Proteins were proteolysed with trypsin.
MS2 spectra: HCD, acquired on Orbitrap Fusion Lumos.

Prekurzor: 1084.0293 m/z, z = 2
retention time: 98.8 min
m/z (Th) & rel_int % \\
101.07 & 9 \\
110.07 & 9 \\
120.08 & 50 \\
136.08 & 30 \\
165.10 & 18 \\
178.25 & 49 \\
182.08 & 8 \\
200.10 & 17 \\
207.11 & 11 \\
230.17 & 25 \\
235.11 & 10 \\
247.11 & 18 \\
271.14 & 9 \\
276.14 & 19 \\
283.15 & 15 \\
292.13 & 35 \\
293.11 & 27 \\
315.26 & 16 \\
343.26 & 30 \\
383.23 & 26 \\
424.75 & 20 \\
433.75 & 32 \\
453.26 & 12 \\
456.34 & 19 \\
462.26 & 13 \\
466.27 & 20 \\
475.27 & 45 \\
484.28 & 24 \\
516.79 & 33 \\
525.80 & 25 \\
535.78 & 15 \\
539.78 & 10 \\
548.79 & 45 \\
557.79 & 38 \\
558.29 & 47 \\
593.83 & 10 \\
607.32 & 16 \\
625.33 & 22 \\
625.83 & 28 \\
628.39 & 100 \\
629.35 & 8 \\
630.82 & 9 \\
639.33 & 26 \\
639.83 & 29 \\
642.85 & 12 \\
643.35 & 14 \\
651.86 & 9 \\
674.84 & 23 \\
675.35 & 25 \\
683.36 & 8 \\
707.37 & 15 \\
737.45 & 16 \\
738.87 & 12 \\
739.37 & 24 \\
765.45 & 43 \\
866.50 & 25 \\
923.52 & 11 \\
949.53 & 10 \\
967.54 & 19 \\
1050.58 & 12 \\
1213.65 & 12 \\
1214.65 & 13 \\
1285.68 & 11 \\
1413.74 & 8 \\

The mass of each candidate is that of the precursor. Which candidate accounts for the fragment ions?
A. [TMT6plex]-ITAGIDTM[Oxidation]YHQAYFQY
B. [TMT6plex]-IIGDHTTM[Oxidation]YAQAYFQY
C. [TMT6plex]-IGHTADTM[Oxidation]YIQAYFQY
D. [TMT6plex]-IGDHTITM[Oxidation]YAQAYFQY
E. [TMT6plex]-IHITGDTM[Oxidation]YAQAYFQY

B. Count the b and y ions that match: 4 for A, 11 for B, 4 for C, 8 for D and 8 for E.

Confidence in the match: near certain, 99%
Assignments:
  628.39 b4
  120.08 imm(F)
  558.29 b8²⁺ iso1
  548.79 b8-H2O²⁺
  765.45 b5
  557.79 b8²⁺
  292.13 y2-H2O
  343.26 b1
  136.08 imm(Y)
  639.83 b9²⁺ iso1
  293.11 y2-NH3
  639.33 b9²⁺
  866.50 b6
  230.17 whole tag
  675.35 b10²⁺ iso1
  674.84 b10²⁺
  967.54 b7
  456.34 b2
  315.26 a1
  737.45 a5
  1214.65 b9-CH4SO iso1
  1213.65 b9-CH4SO
  738.87 b11²⁺
  1050.58 b8-CH4SO
  949.53 b7-H2O
  110.07 imm(H)
  101.07 imm(Q)
  271.14 int(AQA)
  182.08 y1